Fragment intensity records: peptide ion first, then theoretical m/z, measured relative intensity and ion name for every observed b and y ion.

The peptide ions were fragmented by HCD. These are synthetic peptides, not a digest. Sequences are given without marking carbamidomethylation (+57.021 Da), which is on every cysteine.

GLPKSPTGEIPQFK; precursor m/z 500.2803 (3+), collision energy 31
147.113(7) <y1>
171.113(18) <b2>
242.150(2) <b5++>
260.150(14) <y4++>
268.166(2) <b3>
294.181(16) <y2>
422.240(2) <y3>
483.293(3) <b5>
508.774(2) <y9++>
519.293(100) <y4>
552.290(3) <y10++>
616.338(5) <y11++>
632.377(11) <y5>
664.864(28) <y12++>
761.419(2) <y6>
818.441(10) <y7>
867.457(13) <b9>
919.488(2) <y8>
1016.541(19) <y9>
1103.573(18) <y10>

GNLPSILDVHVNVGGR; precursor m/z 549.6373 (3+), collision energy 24
172.072(26) <b2>
175.119(1) <y1>
232.140(1) <y2>
285.156(10) <b3>
289.162(1) <y3>
369.704(1) <y7++>
382.208(1) <b4>
388.230(1) <y4>
419.238(7) <y8++>
469.241(1) <b5>
476.752(2) <y9++>
502.273(2) <y5>
533.294(7) <y10++>
582.325(1) <b6>
589.836(5) <y11++>
601.342(2) <y6>
633.352(16) <y12++>
681.878(100) <y13++>
695.409(1) <b7>
738.401(6) <y7>
738.420(6) <y14++>
810.436(1) <b8>
837.469(2) <y8>
952.496(2) <y9>
1065.580(1) <y10>
1178.664(1) <y11>
1265.696(1) <y12>

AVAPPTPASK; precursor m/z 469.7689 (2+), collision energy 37
147.113(5) <y1>
171.113(100) <b2>
234.145(15) <y2>
242.150(10) <b3>
300.671(12) <y6++>
305.182(4) <y3>
339.203(2) <b4>
349.198(75) <y7++>
384.716(1) <y8++>
402.235(96) <y4>
436.255(3) <b5>
503.282(11) <y5>
600.335(69) <y6>
697.388(60) <y7>
768.425(11) <y8>
867.493(1) <y9>

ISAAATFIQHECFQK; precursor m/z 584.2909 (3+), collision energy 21
147.113(1) <y1>
201.123(23) <b2>
272.160(3) <b3>
275.171(1) <y2>
343.198(3) <b4>
414.235(1) <b5>
422.240(1) <y3>
424.690(1) <y6++>
488.719(1) <y7++>
545.261(1) <y8++>
582.270(1) <y4>
618.795(4) <y9++>
662.351(1) <b7>
669.319(13) <y10++>
704.838(27) <y11++>
711.313(1) <y5>
740.356(29) <y12++>
775.875(100) <y13++>
819.391(91) <y14++>
848.372(1) <y6>
976.431(1) <y7>
1089.515(1) <y8>
1236.583(1) <y9>

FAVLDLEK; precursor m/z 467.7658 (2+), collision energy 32
147.113(11) <y1>
219.113(82) <b2>
276.155(18) <y2>
309.179(1) <y5++>
318.181(8) <b3>
358.713(2) <y6++>
389.239(26) <y3>
431.265(1) <b4>
504.266(36) <y4>
546.292(1) <b5>
617.350(66) <y5>
716.419(100) <y6>
787.456(55) <y7>

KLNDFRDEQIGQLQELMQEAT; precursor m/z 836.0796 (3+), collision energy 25
120.066(20) <y1>
191.103(17) <y2>
242.186(3) <b2>
320.145(6) <y3>
356.229(3) <b3>
448.204(7) <y4>
471.256(8) <b4>
573.781(7) <b9++>
579.244(3) <y5>
630.323(16) <b10++>
658.833(5) <b11++>
722.863(28) <b12++>
779.405(29) <b13++>
843.434(30) <b14++>
907.955(87) <b15++>
964.497(100) <b16++>
1030.017(70) <b17++>
1094.047(35) <b18++>
1158.568(32) <b19++>
1194.087(5) <b20++>